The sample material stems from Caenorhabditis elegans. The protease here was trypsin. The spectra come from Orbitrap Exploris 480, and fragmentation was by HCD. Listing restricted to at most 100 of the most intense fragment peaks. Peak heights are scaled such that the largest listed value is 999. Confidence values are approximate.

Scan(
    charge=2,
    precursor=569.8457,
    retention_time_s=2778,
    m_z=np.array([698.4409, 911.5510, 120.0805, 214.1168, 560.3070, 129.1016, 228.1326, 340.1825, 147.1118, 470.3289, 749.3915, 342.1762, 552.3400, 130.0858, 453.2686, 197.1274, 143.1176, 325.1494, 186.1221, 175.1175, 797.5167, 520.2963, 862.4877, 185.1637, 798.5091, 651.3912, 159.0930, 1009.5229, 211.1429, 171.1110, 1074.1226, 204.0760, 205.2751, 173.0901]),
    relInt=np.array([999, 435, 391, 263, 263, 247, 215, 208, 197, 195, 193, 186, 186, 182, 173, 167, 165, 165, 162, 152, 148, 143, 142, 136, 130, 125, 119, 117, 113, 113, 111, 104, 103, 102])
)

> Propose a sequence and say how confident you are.
#1 GAVNVPLELVK (very high)

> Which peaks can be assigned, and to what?
y1-18 at 129.10, y1-17 at 130.09, AV-28 internal at 143.12, y1 at 147.11, AV internal at 171.11, VN-28 internal at 186.12, VP internal at 197.13, PL internal at 211.14, VN internal at 214.12, b3 at 228.13, b4-17 at 325.15, PLE internal at 340.18, b4 at 342.18, PLEL internal at 453.27, PLELV internal at 552.34, y6 at 698.44, y7 at 797.52, y8 at 911.55

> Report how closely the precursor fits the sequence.
Taking 569.8452 as the calculated m/z, the error equals +1.0 ppm.

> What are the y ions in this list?
y1, y6, y7 and y8.

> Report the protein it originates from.
alcohol dehydrogenase (CELE_D2063.1, Q9UAT1), residues 314 to 324.

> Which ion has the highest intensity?
The m/z 698.4409 peak is y6, meaning the last 6 residues (PLELVK), charge 1+.